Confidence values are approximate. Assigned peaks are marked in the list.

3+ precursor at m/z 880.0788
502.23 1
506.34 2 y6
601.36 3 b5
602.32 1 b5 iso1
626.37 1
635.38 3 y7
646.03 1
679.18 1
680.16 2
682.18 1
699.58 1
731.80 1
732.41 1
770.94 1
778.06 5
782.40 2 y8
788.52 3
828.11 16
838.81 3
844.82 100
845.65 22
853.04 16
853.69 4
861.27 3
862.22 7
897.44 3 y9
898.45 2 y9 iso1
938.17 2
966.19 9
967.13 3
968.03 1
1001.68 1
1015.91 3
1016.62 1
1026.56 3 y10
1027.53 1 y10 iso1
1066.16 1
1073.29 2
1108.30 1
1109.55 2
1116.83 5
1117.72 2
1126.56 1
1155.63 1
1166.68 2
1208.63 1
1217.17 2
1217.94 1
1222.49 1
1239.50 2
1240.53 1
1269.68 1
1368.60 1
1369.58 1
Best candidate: KEIETYHNLLEGGQEDFESSGAGK - probable
Modified residues: none; Formula: C113H172N30O43; Theoretical neutral mass: 2637.2195 Da; Precursor error: -1.8 ppm; Explained intensity: 8%; Bond coverage: 6 of 23; Organism: Homo sapiens; Neutral mass: 2637.215 Da; Cleavage: one end was not made by the enzyme; Residues the ladder does not order: K1-T5, Y6-Q14, S19-K24

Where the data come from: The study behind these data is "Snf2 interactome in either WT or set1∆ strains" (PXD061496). The biological material was derived from Saccharomyces cerevisiae. Conditions of this sample: material: Snf2-GFP affinity purification; extract: GFP nanobody pull-down, in-gel trypsin digest. Peptides were produced with trypsin as the protease. Instrument = Orbitrap Fusion. MS2 resolution: low (0.5 m/z tolerance).